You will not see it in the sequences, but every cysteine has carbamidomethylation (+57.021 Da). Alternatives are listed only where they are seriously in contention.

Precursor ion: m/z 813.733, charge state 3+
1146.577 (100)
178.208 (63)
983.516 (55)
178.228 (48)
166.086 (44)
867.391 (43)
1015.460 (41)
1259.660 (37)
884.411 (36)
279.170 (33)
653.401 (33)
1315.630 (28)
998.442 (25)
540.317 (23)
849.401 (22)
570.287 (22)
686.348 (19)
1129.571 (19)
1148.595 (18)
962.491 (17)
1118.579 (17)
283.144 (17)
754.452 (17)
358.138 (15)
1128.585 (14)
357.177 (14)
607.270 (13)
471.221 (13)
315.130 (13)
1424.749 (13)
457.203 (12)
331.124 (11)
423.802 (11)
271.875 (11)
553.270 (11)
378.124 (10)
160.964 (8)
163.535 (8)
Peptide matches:
1. LDQNVNEAMPSLK[GG]ITNDYIF (probable, 90%)
PTMs: a diglycine remnant of ubiquitin on K13 | Chemical formula: C107H167N27O36S | Matched intensity: 38% | Backbone bonds with an ion: 7 of 19 | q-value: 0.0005 | Precursor neutral mass: 2438.177 Da | Stretches of unproven order: L1-Q3, N6-A8, P10-Y18
Fragment annotation: y_1+ at 166.086 | y_2+ at 279.170 | y_11+ at 1424.749 | b_3+ at 357.177 | b_4+ at 471.221 | b_5+ at 570.287 | b_8+ at 884.411 | b_9+ at 1015.460 | b_8-NH3+ at 867.391 | internal-NEA at 315.130 | internal-TND at 331.124 | internal-DQN at 358.138 | internal-DQNV at 457.203 | internal-PSLK[GG] at 540.317 | internal-PSLK[GG]I at 653.401

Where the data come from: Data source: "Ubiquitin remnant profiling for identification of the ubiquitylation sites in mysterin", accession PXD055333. The sample analysed here came from Homo sapiens. Recorded for this sample: strain: HEK293T; material: cells; genotype: mysterin wild type overexpression; extract: K-ε-GG ubiquitin remnant peptide enrichment. Enzyme used for proteolysis: trypsin. Spectra from Orbitrap Fusion Lumos, fragmentation method HCD.